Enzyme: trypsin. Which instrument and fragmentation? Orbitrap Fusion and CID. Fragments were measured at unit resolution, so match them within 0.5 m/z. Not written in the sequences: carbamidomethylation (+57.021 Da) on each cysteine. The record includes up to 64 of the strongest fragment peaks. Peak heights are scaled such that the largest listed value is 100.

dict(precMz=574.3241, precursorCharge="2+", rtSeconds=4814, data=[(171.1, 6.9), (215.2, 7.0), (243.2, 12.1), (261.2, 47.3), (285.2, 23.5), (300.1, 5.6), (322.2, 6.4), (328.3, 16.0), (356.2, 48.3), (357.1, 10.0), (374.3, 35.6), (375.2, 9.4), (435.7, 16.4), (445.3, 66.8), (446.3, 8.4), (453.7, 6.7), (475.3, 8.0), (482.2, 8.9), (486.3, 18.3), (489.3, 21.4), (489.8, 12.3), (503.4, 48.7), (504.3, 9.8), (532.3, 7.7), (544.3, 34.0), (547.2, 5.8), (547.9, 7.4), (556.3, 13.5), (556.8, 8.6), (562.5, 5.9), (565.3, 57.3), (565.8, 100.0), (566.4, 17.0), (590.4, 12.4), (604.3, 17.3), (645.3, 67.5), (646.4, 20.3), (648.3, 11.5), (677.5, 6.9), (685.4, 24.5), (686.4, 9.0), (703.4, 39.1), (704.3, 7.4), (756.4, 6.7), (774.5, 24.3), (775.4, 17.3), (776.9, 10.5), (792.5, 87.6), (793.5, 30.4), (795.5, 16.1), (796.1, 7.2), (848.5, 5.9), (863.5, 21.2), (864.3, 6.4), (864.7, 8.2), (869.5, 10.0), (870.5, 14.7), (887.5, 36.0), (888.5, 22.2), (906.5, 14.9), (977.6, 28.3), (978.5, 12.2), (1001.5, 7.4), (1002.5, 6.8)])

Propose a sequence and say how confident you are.
* GLNAFTVAINK	firm

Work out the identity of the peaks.
y2+ (261.2), y3+ (374.3), y4+ (445.3), y5+ (544.3), y6+ (645.3), y7+ (792.5), y8+ (863.5), y9+ (977.6), y9++ (489.3), b2+ (171.1), b3+ (285.2), b4+ (356.2), b5+ (503.4), b6+ (604.3), b7+ (703.4), b9+ (887.5), b10+ (1001.5), y2-H2O+ (243.2), b5-NH3+ (486.3), b7-H2O+ (685.4), b8-H2O+ (756.4), b9-H2O+ (869.5), b9-NH3+ (870.5), a4+ (328.3), a5+ (475.3), b8+ or y7-H2O+ (774.5), prec-H2O++ (565.3), b4+ M+1 (357.1), y3+ M+1 (375.2), y4+ M+1 (446.3), b5+ M+1 (504.3), y6+ M+1 (646.4), b7-H2O+ M+1 (686.4), b7+ M+1 (704.3), y7+ M+1 (793.5), y8+ M+1 (864.3), b9+ M+1 (888.5), y9+ M+1 (978.5)

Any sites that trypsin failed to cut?
No.

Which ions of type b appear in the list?
b2, b3, b4, b5, b6, b7, b9 and b10.

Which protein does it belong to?
Uncharacterized protein (AB1Y20_005434, A0AB34J694), residues 240 to 250.